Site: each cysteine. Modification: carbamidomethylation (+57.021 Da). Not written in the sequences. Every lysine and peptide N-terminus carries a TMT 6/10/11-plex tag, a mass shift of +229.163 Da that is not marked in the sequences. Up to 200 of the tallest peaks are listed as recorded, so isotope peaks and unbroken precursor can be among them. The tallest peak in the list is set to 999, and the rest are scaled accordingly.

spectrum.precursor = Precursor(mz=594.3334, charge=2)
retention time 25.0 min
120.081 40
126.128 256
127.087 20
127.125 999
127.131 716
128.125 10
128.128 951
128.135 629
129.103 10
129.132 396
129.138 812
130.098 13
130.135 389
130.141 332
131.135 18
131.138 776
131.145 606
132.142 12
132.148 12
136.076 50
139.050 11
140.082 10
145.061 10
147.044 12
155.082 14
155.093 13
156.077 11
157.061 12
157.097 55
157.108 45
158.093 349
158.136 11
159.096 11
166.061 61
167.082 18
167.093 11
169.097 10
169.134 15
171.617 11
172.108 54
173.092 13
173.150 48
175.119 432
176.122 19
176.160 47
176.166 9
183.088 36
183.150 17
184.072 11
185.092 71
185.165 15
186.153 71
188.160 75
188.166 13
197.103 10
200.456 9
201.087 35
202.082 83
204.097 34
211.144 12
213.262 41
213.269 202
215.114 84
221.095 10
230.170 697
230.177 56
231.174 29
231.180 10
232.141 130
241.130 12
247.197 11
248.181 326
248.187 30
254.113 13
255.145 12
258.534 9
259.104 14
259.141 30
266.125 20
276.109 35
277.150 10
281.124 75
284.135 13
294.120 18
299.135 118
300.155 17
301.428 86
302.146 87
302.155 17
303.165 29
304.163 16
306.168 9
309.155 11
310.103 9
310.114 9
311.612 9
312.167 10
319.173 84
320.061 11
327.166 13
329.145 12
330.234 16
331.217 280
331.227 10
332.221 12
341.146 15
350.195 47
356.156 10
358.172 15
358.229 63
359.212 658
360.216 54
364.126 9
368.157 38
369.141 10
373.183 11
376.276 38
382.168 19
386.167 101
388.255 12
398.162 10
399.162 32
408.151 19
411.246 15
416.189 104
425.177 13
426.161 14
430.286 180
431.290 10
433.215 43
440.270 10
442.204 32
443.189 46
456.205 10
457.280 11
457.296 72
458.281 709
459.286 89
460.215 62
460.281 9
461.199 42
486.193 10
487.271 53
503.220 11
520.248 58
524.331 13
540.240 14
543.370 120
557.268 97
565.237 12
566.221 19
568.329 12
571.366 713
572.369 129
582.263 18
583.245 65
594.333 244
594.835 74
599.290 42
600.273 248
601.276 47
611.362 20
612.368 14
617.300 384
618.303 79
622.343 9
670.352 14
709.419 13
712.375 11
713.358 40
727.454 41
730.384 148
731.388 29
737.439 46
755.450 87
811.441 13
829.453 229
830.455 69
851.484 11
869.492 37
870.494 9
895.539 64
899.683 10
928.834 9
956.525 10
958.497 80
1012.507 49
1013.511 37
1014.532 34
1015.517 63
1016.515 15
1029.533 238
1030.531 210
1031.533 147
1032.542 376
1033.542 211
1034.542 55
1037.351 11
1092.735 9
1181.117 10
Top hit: EVLPSNSGR
Reliability: 0.99
Mods: only the fixed ones; Formula: C47[13C]4H87N14[15N]O17; Monoisotopic mass: 1186.6509 Da; Mass error: +1.1 ppm; Share of listed intensity explained: 76%; Protein: EF-hand domain-containing family member C2 (Efhc2, Q9D485); Protein positions: 264-272; Protein's organism: Mus musculus; Neutral mass: 1186.652 Da; Residues the ladder does not order: none
Peak labels: 127.13 tag reporter, 128.13 tag reporter, 129.14 tag reporter, 131.14 tag reporter, 127.13 tag reporter, 571.37 b3, 458.28 b2, 230.17 intact tag, 359.21 b1, 128.14 tag reporter, 131.15 tag reporter, 175.12 y1, 129.13 tag reporter, 130.14 tag reporter, 617.30 y6, 158.09 y1-NH3, 130.14 tag reporter, 331.22 a1, 126.13 tag reporter, 600.27 y6-NH3, 594.33 prec 2+, 829.45 y8, 430.29 a2, 730.38 y7, 232.14 y2, 572.37 b3 M+1, 543.37 a3, 299.14 int. PSN, 416.19 y4-NH3, 386.17 int. PSNS, 459.29 b2 M+1, 302.15 y3-NH3, 755.45 b5, 215.11 y2-NH3, 319.17 y3, 202.08 int. SN, 618.30 y6 M+1, 281.12 int. PSN-H2O, 594.84 prec 2+ M+1, 185.09 int. PS, 830.46 y8 M+1, 520.25 y5, 157.10 int. PS-CO, 360.22 b1 M+1, 601.28 y6-NH3 M+1, 737.44 b5-H2O, 443.19 int. PSNSG, 157.11 y1-H2O, 433.22 y4, 599.29 y6-H2O, 727.45 a5, 713.36 y7-NH3, 869.49 b6, 731.39 y7 M+1, 231.17 intact tag M+1, 176.12 y1 M+1, 131.14 tag reporter, 167.08 int. PS-H2O, 183.15 int. LP-CO, 259.10 int. NSG, 811.44 y8-H2O, 132.15 tag reporter M+1, 211.14 int. LP, 332.22 a1 M+1, 132.14 tag reporter M+1, 309.16 y6 2+, 851.48 b6-H2O, 184.07 int. SN-H2O, 712.38 y7-H2O, 159.10 y1-NH3 M+1, 503.22 y5-NH3, 956.53 b7, 145.06 int. SG, 431.29 a2 M+1, 128.13 tag reporter, 440.27 b2-H2O, 870.49 b6 M+1

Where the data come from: Sample source (organism): Mus musculus. Protease for the digest: trypsin. Measured on Q Exactive HF (HCD).